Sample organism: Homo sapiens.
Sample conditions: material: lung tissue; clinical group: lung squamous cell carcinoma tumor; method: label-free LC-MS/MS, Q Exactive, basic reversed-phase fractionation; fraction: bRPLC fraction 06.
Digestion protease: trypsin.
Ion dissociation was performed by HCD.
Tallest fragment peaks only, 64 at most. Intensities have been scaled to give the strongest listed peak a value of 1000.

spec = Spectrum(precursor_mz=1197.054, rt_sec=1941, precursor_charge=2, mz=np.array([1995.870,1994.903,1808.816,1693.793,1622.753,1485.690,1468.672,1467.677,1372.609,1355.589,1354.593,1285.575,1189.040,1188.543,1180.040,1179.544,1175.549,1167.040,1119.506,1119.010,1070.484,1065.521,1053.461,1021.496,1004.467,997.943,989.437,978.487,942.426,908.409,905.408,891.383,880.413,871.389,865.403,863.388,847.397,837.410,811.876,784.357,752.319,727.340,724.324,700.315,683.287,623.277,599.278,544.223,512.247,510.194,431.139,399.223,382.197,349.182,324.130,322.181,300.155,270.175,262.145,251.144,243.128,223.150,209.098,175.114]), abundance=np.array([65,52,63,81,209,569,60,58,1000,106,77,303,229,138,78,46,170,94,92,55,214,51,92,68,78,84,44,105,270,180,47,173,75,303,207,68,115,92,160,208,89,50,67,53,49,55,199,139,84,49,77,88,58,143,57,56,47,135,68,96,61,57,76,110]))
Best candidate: [Carbamyl]-LLEGEDAHLSSQQASGQSYSSR, 99%
PTMs: carbamylation on the N-terminus; Elemental formula: C97H153N31O40; Calculated monoisotopic mass: 2392.0891 Da; Bonds covered: 16 of 21; Protein: Keratin, type I cytoskeletal 16 (KRT16, P08779)
Peak assignments: 349.182 [y3+], 512.247 [y4+], 599.278 [y5+], 727.340 [y6+], 784.357 [y7+], 871.389 [y8+], 942.426 [y9+], 1070.484 [y10+], 1285.575 [y12+], 1372.609 [y13+], 1485.690 [y14+], 1622.753 [y15+], 811.876 [y15++], 1693.793 [y16+], 847.397 [y16++], 1808.816 [y17+], 997.943 [y19++], 1119.010 [y21++], 399.223 [b3+], 700.315 [b6+], 908.409 [b8+], 1021.496 [b9+], 1053.461 [y10-NH3+], 1354.593 [y13-H2O+], 1355.589 [y13-NH3+], 1467.677 [y14-H2O+], 1468.672 [y14-NH3+], 989.437 [y19-NH3++], 880.413 [a8+], 1188.543 [parent-NH3++], 300.155 [internal LEG], 324.130 [internal DAH], 431.139 [internal EGED], 1119.506 [y21++ isotope], 1189.040 [parent-NH3++ isotope]